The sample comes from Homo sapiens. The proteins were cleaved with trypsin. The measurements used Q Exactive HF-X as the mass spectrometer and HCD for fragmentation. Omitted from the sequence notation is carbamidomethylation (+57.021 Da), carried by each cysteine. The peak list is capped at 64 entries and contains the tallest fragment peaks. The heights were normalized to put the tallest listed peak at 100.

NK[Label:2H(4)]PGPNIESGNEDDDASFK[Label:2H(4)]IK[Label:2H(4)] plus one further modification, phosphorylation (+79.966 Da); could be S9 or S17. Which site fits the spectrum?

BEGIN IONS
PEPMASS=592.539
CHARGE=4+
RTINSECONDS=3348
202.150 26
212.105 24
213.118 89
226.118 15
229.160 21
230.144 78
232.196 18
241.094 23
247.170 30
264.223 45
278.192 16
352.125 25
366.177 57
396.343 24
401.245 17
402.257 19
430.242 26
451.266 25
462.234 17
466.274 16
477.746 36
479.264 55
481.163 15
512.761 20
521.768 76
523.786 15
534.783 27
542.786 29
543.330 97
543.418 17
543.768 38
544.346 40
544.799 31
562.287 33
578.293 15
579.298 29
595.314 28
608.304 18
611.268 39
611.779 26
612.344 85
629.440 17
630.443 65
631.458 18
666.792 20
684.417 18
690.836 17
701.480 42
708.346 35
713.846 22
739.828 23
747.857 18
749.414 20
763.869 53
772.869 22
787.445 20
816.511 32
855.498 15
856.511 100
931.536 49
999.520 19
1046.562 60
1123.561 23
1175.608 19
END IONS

y5 at 630.443, y8 at 931.536 and y9 at 1046.562 can be matched with the modification on S9, but not with it on S17. NK[Label:2H(4)]PGPNIES[Phospho]GNEDDDASFK[Label:2H(4)]IK[Label:2H(4)], with S9 as the site.

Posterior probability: 0.99
Ion assignments: 229.160 -> b2-H2O, 230.144 -> b2-NH3, 247.170 -> b2, 264.223 -> y2, 366.177 -> int PGPN, 396.343 -> y3, 401.245 -> b4, 466.274 -> y8²⁺, 479.264 -> int PGPNI, 523.786 -> y9²⁺, 543.418 -> y4, 579.298 -> y10-H2O²⁺, 595.314 -> b6-NH3, 608.304 -> int PGPNIE, 612.344 -> b6, 630.443 -> y5, 701.480 -> y6, 708.346 -> y13-H3PO4²⁺, 772.869 -> y14-H3PO4²⁺, 816.511 -> y7, 931.536 -> y8, 1046.562 -> y9, 1175.608 -> y10